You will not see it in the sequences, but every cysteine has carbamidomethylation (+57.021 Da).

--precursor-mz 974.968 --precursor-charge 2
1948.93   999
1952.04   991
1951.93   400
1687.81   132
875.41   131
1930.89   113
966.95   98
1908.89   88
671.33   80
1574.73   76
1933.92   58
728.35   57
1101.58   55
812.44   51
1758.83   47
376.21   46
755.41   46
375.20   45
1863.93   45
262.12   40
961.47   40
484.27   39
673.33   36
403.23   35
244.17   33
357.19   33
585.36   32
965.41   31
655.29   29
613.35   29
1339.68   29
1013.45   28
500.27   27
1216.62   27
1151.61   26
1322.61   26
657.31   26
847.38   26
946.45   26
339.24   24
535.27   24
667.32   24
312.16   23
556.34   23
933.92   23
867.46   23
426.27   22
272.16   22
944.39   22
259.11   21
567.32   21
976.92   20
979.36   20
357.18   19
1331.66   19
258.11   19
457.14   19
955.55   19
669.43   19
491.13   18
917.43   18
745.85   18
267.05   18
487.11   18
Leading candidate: NFIGGEDDLLFGHMGAAGK
Probability correct: 99%
Bond coverage: 9 of 18 | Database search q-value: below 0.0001 | Protein's organism: Caulobacter vibrioides | Order not fixed by the main ion series: N1-F2, G4-E6, H13-M14, G15-K19
Assignments: b(2) (262.12); b(3)-H2O (357.19); b(3) (375.20); y(5) (403.23); y(13)-H2O++ (657.31); y(7) (671.33); y(8) (728.35); y(9) (875.41); b(9)-NH3 (944.39); y(11) (1101.58); y(12) (1216.62); y(13) (1331.66); y(16) (1574.73); y(17) (1687.81); p (1948.93)

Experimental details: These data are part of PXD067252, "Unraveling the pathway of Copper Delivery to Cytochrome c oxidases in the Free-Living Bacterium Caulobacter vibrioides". The sample comes from Caulobacter vibrioides NA1000. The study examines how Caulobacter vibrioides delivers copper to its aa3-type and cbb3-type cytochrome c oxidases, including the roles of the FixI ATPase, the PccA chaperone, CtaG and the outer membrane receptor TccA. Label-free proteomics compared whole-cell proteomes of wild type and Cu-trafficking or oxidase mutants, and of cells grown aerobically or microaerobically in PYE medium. Sample conditions: strain: NA1000; material: whole cells. Protein cleavage by trypsin. Data acquired on timsTOF Pro.